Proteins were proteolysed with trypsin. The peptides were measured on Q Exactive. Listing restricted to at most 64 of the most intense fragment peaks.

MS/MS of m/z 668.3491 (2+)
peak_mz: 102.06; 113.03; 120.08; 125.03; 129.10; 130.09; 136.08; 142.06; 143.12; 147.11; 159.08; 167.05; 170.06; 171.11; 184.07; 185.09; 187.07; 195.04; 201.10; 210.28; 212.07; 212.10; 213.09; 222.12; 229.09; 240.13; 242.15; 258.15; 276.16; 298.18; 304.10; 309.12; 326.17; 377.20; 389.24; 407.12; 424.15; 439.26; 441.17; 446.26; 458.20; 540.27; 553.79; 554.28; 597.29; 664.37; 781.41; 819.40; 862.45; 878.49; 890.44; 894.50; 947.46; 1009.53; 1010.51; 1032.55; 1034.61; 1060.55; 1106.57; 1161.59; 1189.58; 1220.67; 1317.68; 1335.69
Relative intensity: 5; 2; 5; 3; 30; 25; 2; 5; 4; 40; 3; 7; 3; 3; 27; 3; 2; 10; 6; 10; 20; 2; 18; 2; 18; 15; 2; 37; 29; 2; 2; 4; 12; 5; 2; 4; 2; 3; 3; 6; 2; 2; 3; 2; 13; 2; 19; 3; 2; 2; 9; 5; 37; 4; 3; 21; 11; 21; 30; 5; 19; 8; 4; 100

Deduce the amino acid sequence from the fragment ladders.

For precursor m/z 668.3491 and charge 2+: neutral mass 1334.684 Da.

For the y series, read from the C-terminus and start from water plus a proton (19.018):
y1 147.11: +128.09 = K
y2 276.16: +129.05 = E
y3 389.24: +113.08 = L/I
y4 446.26: +57.02 = G
y6 664.37: +218.11 = maybe A + F; order not shown
y8 878.49: +214.12 = maybe L/I + T; order not shown
y9 1034.61: +156.12 = R
y 1220.67: +186.06 = maybe W, or A + D, or E + G; order not shown
Delta mass, final y ion to intact peptide (MH+): 115.02 = D

The b-ion series, read from the N-terminus, with a start of 1.007 (one proton):
b 187.07: +186.06 = maybe W, or A + D, or E + G; order not shown
b 458.20: +271.13 = maybe D + R; order not shown
b 819.40: +361.20 = a stretch of undetermined residues
b 890.44: +71.04 = A
b 947.46: +57.02 = G
b 1060.55: +113.09 = L/I
b 1189.58: +129.03 = E
From the final b ion to the full peptide (MH+, water subtracted): 128.10 = K

Between the cleavages of b 187.07 and y 1220.67, by the precursor mass: 71.04 = A
Between the cleavages of b 187.07 and y 1034.61, by the precursor mass: 115.02 = D
Between the cleavages of b 819.40 and y 664.37, by the precursor mass: 147.07 = F

Reading, N- to C-terminus: DADR(214.12 Da)FAGLEK (unresolved stretches are given as masses). L stands for leucine or isoleucine, which have the same mass.

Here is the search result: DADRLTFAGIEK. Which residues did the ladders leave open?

LT accounts for the 214.12 gap (calc. 214.132).
Calculated mass 1334.683 Da; observed 1334.684 Da.

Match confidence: very strong
Fragment assignments: 147.11 -> y1 +K; 276.16 -> y2 +E; 389.24 -> y3 +I; 446.26 -> y4 +G; 664.37 -> y6 +FA; 878.49 -> y8 +LT; 1034.61 -> y9 +R; 1220.67 -> y11 +AD; 187.07 -> b2 +DA; 458.20 -> b4 +DR; 819.40 -> b7 +LTF; 890.44 -> b8 +A; 947.46 -> b9 +G; 1060.55 -> b10 +I; 1189.58 -> b11 +E; 129.10 -> y1-H2O; 130.09 -> y1-NH3; 258.15 -> y2-H2O; 441.17 -> b4-NH3; 159.08 -> a2; 862.45 -> a8; 1032.55 -> a10; 1161.59 -> a11; 1335.69 -> parent; 242.15 -> internal-AGI; 102.06 -> immonium E; 120.08 -> immonium F